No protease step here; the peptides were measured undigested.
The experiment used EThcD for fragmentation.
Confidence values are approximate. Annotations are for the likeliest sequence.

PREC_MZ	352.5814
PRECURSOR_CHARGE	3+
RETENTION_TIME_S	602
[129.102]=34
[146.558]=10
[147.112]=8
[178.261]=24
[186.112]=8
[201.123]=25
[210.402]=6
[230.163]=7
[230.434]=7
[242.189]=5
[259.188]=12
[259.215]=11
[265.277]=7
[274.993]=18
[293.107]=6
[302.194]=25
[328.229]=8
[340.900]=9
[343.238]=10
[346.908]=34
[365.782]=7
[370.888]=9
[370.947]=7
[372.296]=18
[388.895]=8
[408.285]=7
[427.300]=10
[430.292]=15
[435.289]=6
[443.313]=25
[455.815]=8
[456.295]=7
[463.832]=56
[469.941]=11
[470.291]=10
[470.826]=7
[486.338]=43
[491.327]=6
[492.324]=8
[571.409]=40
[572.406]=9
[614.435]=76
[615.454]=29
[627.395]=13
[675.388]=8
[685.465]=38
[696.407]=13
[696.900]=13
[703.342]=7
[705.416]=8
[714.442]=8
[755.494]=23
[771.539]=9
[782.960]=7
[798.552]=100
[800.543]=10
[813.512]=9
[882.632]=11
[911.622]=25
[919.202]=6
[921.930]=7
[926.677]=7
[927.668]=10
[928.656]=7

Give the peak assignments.
147.112 (y1 +K); 259.188 (z2 +KK); 443.313 (z4 +AI); 571.409 (z5 +K); 911.622 (z8 +LLN); 242.189 (b2 +KL); 259.215 (c2 +KL); 372.296 (c3 +L); 486.338 (c4 +N); 614.435 (c5 +K); 685.465 (c6 +A); 343.238 (c6^2); 798.552 (c7 +I); 463.832 (c8^2 +K); 129.102 (y1-H2O); 455.815 (y8-NH3^2); 346.908 (parent-NH3^3)

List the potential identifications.
KLLNKAIKK
How sure: 0.99
Other candidates: none